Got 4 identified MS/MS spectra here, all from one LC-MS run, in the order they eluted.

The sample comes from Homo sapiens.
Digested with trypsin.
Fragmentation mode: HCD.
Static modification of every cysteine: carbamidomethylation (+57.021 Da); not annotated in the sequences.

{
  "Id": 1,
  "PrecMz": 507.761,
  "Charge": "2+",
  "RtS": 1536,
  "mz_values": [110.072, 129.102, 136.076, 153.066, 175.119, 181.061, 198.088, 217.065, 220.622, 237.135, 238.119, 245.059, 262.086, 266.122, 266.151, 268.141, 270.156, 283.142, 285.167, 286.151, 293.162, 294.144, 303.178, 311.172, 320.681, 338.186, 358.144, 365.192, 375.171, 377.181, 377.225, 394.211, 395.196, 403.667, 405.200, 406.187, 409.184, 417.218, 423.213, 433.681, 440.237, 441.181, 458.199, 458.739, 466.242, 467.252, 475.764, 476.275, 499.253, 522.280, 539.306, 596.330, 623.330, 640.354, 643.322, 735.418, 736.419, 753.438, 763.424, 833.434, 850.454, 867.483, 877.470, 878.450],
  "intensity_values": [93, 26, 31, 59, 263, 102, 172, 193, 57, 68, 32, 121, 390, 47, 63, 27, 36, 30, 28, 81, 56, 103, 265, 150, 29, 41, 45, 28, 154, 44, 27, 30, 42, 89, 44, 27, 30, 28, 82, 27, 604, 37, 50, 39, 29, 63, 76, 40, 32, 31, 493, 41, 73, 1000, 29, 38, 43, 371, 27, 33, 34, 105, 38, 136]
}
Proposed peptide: M(ox)NLTVHQR - 99%
Modifications: oxidation on M1; Monoisotopic mass: 1013.5076 Da; Backbone bonds with an ion: 7 of 7; Measured neutral mass: 1013.507 Da
What each peak is:
- immonium H, 110.072
- y1, 175.119
- b2-CH4SO, 198.088
- int. VH, 237.135
- b2-NH3, 245.059
- b2, 262.086
- y4 2+, 270.156
- y2-H2O, 285.167
- y2-NH3, 286.151
- y2, 303.178
- b3-CH4SO, 311.172
- y5 2+, 320.681
- int. TVH, 338.186
- b3-NH3, 358.144
- int. VHQ, 365.192
- b3, 375.171
- y6 2+, 377.225
- y3-NH3, 423.213
- y3, 440.237
- int. TVHQ, 466.242
- prec-CH4SO 2+, 475.764
- prec-NH3 2+, 499.253
- y4-NH3, 522.280
- y4, 539.306
- y5-NH3, 623.330
- y5, 640.354
- y6-NH3, 736.419
- y6, 753.438
- y7-NH3, 850.454
- y7, 867.483

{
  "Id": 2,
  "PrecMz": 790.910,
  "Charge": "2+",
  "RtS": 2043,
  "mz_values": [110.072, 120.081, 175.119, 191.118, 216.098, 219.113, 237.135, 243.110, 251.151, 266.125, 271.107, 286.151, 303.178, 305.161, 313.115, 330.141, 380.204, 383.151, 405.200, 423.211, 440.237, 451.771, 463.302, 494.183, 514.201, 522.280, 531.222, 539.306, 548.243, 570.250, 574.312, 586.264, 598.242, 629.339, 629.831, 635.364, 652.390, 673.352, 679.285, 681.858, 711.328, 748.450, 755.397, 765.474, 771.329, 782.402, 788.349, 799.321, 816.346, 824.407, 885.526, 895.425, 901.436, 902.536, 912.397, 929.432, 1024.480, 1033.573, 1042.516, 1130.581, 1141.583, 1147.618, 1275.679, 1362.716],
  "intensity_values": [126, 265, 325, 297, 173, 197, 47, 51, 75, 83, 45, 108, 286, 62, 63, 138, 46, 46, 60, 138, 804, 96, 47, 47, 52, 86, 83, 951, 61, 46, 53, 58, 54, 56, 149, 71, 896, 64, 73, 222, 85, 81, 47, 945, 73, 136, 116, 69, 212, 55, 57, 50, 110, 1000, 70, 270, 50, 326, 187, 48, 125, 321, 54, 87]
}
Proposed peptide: AFSQNMHLIVHQR - 99%
Modifications: none; Monoisotopic mass: 1579.8042 Da; Backbone bonds with an ion: 12 of 12; Measured neutral mass: 1579.805 Da
What each peak is:
- immonium H, 110.072
- immonium F, 120.081
- y1, 175.119
- a2, 191.118
- int. SQ, 216.098
- b2, 219.113
- int. VH, 237.135
- int. QN, 243.110
- int. HL, 251.151
- int. HQ, 266.125
- y2-NH3, 286.151
- y2, 303.178
- int. SQN, 330.141
- int. NMH, 383.151
- y3-NH3, 423.211
- y3, 440.237
- y7 2+, 451.771
- int. HLIV, 463.302
- y4-NH3, 522.280
- b5-NH3, 531.222
- y4, 539.306
- b5, 548.243
- y9 2+, 574.312
- y10-NH3 2+, 629.831
- y5-NH3, 635.364
- y5, 652.390
- b6, 679.285
- y11 2+, 681.858
- y6-NH3, 748.450
- y12 2+, 755.397
- y6, 765.474
- prec-NH3 2+, 782.402
- a7, 788.349
- b7-NH3, 799.321
- b7, 816.346
- a8, 901.436
- y7, 902.536
- b8-NH3, 912.397
- b8, 929.432
- y8, 1033.573
- b9, 1042.516
- y9-NH3, 1130.581
- b10, 1141.583
- y9, 1147.618
- y10, 1275.679
- y11, 1362.716

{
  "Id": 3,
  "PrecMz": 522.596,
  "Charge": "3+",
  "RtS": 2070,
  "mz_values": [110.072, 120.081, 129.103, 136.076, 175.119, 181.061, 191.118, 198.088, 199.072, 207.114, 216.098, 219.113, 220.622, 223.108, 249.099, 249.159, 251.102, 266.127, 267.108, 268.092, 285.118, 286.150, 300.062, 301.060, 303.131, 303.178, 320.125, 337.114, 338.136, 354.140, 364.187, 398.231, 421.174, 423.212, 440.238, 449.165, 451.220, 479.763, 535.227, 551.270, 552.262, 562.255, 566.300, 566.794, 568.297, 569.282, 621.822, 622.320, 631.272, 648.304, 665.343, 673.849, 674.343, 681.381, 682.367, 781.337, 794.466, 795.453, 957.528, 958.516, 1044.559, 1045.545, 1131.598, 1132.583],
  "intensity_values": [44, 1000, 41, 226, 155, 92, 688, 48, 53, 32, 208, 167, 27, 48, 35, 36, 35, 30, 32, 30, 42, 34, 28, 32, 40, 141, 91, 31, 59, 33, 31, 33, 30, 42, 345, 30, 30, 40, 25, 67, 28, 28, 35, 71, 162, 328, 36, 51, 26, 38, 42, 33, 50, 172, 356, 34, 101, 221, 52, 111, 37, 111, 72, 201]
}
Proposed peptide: AFSQSSYLIQ(deam)HQR - 99%
Modifications: deamidation on Q10; Monoisotopic mass: 1564.7634 Da; Backbone bonds with an ion: 10 of 12; Measured neutral mass: 1564.766 Da
What each peak is:
- immonium H, 110.072
- immonium F, 120.081
- immonium Y, 136.076
- y1, 175.119
- a2, 191.118
- int. SQ-H2O, 198.088
- int. SQ, 216.098
- b2, 219.113
- y3 2+, 220.622
- int. SY-CO, 223.108
- int. SY, 251.102
- int. HQ, 266.127
- int. Q(deam)H, 267.108
- y2-NH3, 286.150
- int. SQS, 303.131
- y2, 303.178
- int. SSY-H2O, 320.125
- int. SSY, 338.136
- int. SYL, 364.187
- y6 2+, 398.231
- y3-NH3, 423.212
- y3, 440.238
- int. SSYL, 451.220
- y7 2+, 479.763
- y4-H2O, 551.270
- y4-NH3, 552.262
- y9 2+, 566.794
- y4, 569.282
- y10-H2O 2+, 621.822
- y10-NH3 2+, 622.320
- y5-NH3, 665.343
- y11 2+, 674.343
- y5, 682.367
- y6, 795.453
- y7, 958.516
- y8, 1045.545
- y9, 1132.583

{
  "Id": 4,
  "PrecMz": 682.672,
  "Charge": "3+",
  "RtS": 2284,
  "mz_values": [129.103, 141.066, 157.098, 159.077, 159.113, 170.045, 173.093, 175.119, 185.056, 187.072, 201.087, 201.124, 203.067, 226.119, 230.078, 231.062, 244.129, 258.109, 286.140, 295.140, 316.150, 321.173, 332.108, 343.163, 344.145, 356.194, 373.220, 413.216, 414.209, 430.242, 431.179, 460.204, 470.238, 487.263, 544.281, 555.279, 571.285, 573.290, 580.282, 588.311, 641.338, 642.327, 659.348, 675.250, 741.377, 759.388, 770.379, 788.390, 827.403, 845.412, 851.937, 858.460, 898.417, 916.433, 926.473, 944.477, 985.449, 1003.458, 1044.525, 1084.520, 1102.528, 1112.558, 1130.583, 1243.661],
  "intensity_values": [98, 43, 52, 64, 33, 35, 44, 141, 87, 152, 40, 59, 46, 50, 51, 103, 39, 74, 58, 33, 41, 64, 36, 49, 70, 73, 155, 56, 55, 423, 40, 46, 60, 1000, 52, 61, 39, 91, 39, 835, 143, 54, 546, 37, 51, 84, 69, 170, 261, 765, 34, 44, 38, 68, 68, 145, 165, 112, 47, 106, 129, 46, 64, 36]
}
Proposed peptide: N(deam)DISEDKLSVVGEATGGPTR - 99%
Modifications: deamidation on N1; Monoisotopic mass: 2044.9913 Da; Backbone bonds with an ion: 16 of 19; Measured neutral mass: 2044.994 Da
What each peak is:
- int. VG-CO, 129.103
- int. TG-H2O, 141.066
- int. VG, 157.098
- int. TG, 159.077
- int. AT, 173.093
- y1, 175.119
- int. GE, 187.072
- int. EA, 201.087
- int. IS, 201.124
- a2, 203.067
- b2, 231.062
- int. DK, 244.129
- int. GEA, 258.109
- int. VGE, 286.140
- a3, 316.150
- y7-H2O 2+, 321.173
- int. SED, 332.108
- b3, 344.145
- y3-NH3, 356.194
- y3, 373.220
- y4-NH3, 413.216
- y9-H2O 2+, 414.209
- y4, 430.242
- b4, 431.179
- int. SEDK, 460.204
- y5-NH3, 470.238
- y5, 487.263
- y6-NH3, 571.285
- y6, 588.311
- y7-H2O, 641.338
- y7-NH3, 642.327
- y7, 659.348
- b6, 675.250
- y8-H2O, 770.379
- y8, 788.390
- y9-H2O, 827.403
- y9, 845.412
- y17 2+, 851.937
- b8-H2O, 898.417
- b8, 916.433
- y10-H2O, 926.473
- y10, 944.477
- b9-H2O, 985.449
- b9, 1003.458
- b10-H2O, 1084.520
- b10, 1102.528
- y12, 1130.583
- y13, 1243.661